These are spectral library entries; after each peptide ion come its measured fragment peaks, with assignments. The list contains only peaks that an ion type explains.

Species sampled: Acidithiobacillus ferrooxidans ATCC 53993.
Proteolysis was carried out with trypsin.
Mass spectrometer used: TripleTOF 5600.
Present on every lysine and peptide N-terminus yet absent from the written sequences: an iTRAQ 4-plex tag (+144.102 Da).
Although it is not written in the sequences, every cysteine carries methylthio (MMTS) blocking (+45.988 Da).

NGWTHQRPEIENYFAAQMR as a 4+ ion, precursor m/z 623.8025
120.0807 403 Imm-F
136.0757 418 Imm-Y
175.1212 210 y1
259.1532 172 b1
434.2224 217 y3
474.2519 359 a3
502.2482 252 b3
505.2533 498 y4
576.2911 999 y5
585.2837 214 b4-H2O
723.3521 869 y6
746.8632 176 b11^2
868.4172 289 b6
1007.5098 193 b7-NH3
1606.7892 443 b12
Estimated probability: 99%

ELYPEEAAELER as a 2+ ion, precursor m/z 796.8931
175.1208 63 y1
243.1372 39 int EL
274.1512 300 b1
356.1443 43 int PEE
359.2469 62 a2
387.2364 326 b2
417.2445 82 y3
427.1862 100 int PEEA
498.2248 42 int PEEAA
522.3043 202 a3
550.3015 257 b3
617.3342 70 y5
688.3667 130 y6
817.4099 87 y7
1026.4741 77 y9-NH3
1043.5073 999 y9
1188.5509 43 y10-H2O
1206.5646 301 y10
1319.6455 303 y11
Estimated probability: 99%

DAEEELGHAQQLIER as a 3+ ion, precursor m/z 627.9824
110.0733 609 Imm-H
175.1203 191 y1
260.1371 263 b1
287.1393 81 y2-NH3
303.1815 87 a2
304.1664 107 y2
328.1622 99 int AQQ
331.1715 186 b2
417.2483 117 y3
432.2229 153 a3
441.2456 82 int AQQL
460.2177 559 b3
513.2336 128 b8^2
530.3257 203 y4
561.2602 169 a4
589.2527 778 b4
641.3726 134 y5-NH3
658.3877 343 y5
690.3037 229 a5
718.2960 999 b5
769.4170 228 y6-NH3
786.4459 521 y6
803.3993 106 y14-NH3^2
813.3860 82 b6-H2O
831.3860 244 b6
840.4533 111 y7-NH3
857.4786 970 y7
888.4059 604 b7
994.5387 202 y8
1051.5569 365 y9
1164.6555 82 y10
1352.6169 85 b11
Estimated probability: 99%

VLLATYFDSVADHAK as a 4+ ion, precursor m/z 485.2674
110.0707 270 Imm-H
120.0800 711 Imm-F
136.0748 775 Imm-Y
145.1094 379 cleaved tag
203.0659 60 int DS
216.1826 190 a1
235.1058 120 int FD-CO
244.1774 491 b1
253.0924 129 int DH
263.1035 230 int FD
291.2132 785 y1
324.1303 154 int ADH
329.2620 76 a2
332.1233 147 int FDS-H2O
343.1898 103 y5^2
350.1309 85 int FDS
357.2614 699 b2
362.2508 999 y2
442.3525 249 a3
470.3409 759 b3
499.3091 453 y3
541.3850 358 b4
614.3384 188 y4
624.4209 302 b5-H2O
642.4304 76 b5
685.3741 323 y5
871.4698 61 y7
986.4977 62 y8
Estimated probability: 99%